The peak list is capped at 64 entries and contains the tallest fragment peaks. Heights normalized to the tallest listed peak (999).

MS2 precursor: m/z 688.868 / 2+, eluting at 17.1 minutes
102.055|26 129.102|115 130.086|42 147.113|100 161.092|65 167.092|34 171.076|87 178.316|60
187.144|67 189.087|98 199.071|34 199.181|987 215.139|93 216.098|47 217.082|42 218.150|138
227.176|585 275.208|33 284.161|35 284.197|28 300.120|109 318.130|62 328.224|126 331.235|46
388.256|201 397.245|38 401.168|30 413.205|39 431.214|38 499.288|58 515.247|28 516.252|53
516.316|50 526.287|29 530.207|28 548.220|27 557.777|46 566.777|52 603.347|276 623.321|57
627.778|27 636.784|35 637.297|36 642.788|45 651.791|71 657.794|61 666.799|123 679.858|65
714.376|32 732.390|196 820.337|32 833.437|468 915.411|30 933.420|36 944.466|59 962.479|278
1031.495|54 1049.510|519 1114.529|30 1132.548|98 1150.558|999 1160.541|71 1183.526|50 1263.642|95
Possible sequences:
* ILTSETESQGLAK	99%
PTMs: none
Bond coverage: 12 of 12
Measured neutral mass: 1375.721 Da
Peak identities: imm E (102.055), y1-H2O+ (129.102), y1-NH3+ (130.086), y1+ (147.113), TS-CO internal (161.092), TS-H2O internal (171.076), LT-CO internal (187.144), TS internal (189.087), SE-H2O internal (199.071), a2+ (199.181), LT internal (215.139), SQ internal (216.098), SE internal (217.082), y2+ (218.150), b2+ (227.176), TSE-H2O internal (300.120), TSE internal (318.130), b3+ (328.224), y3+ (331.235), y4+ (388.256), b4-H2O+ (397.245), LTSE internal (431.214), y5-NH3+ (499.288), y10-H2O++ (516.252), y5+ (516.316), b5-H2O+ (526.287), y11-H2O++ (566.777), y6+ (603.347), y12-H2O++ (623.321), precursor-H2O++ (679.858), y7-H2O+ (714.376), y7+ (732.390), y8+ (833.437), y9-H2O+ (944.466), y9+ (962.479), y10-H2O+ (1031.495), y10+ (1049.510), y11-H2O+ (1132.548), y11+ (1150.558), y12+ (1263.642)

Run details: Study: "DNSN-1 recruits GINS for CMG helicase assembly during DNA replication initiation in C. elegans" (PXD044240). Sample origin: Caenorhabditis elegans. Protease: trypsin. MS instrument: Q Exactive.